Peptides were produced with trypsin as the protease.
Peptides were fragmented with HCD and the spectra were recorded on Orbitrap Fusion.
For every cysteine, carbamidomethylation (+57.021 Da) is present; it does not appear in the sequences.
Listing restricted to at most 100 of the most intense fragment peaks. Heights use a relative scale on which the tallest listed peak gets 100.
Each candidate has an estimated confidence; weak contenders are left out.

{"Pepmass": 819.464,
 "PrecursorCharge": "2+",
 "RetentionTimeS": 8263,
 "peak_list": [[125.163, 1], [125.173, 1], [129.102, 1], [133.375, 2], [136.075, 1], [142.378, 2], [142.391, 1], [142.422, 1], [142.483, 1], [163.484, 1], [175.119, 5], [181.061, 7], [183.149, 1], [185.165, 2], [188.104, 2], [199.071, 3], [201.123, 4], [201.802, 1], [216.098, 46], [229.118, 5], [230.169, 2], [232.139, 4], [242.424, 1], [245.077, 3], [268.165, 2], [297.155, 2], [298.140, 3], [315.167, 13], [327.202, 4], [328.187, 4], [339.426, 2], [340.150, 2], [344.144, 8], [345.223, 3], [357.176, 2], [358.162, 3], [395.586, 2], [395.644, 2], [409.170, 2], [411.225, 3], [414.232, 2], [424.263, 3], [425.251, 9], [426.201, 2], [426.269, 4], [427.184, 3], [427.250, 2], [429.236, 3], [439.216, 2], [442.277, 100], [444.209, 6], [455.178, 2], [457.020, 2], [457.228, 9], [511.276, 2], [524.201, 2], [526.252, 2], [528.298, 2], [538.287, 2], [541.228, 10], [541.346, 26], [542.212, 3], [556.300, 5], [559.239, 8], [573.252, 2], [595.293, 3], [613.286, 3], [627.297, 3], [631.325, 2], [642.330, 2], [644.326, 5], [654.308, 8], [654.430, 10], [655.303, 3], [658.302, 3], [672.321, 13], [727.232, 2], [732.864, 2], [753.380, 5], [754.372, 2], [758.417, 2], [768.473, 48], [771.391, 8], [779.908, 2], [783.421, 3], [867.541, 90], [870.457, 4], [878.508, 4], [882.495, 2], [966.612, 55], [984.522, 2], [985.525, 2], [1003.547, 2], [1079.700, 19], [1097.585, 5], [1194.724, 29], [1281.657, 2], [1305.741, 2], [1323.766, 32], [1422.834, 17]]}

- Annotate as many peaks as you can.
  y1 = 175.119 | a2 = 188.104 | b2-NH3 = 199.071 | int VE-CO = 201.123 | b2 = 216.098 | int VE = 229.118 | y2 = 232.139 | int ED = 245.077 | int PLG = 268.165 | b3-H2O = 297.155 | b3-NH3 = 298.140 | b3 = 315.167 | int VNL = 327.202 | int DLV = 328.187 | int EDL-H2O = 340.150 | int VED = 344.144 | y3 = 345.223 | int QVE = 357.176 | int EDL = 358.162 | y4-NH3 = 425.251 | b4-H2O = 426.201 | int LVVN = 426.269 | b4-NH3 = 427.184 | y4 = 442.277 | b4 = 444.209 | int VEDL = 457.228 | b5-H2O = 541.228 | y5 = 541.346 | b5-NH3 = 542.212 | b5 = 559.239 | a6 = 644.326 | b6-H2O = 654.308 | y6 = 654.430 | b6 = 672.321 | b7-H2O = 753.380 | y7 = 768.473 | b7 = 771.391 | y8 = 867.541 | b8 = 870.457 | y9 = 966.612 | y10 = 1079.700 | b10 = 1097.585 | y11 = 1194.724 | y12 = 1323.766 | y13 = 1422.834

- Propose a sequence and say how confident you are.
  SQVEDLVVNLVPLGR (very high, 99%)

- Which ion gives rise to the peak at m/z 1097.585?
  The ion b10 gives the peak at m/z 1097.585; it corresponds to the first 10 residues (SQVEDLVVNL), charge 1+.

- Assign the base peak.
  The ion y4 accounts for m/z 442.277: the last 4 residues (PLGR), charge 1+.

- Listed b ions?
  b2, b3, b4, b5, b6, b7, b8 and b10.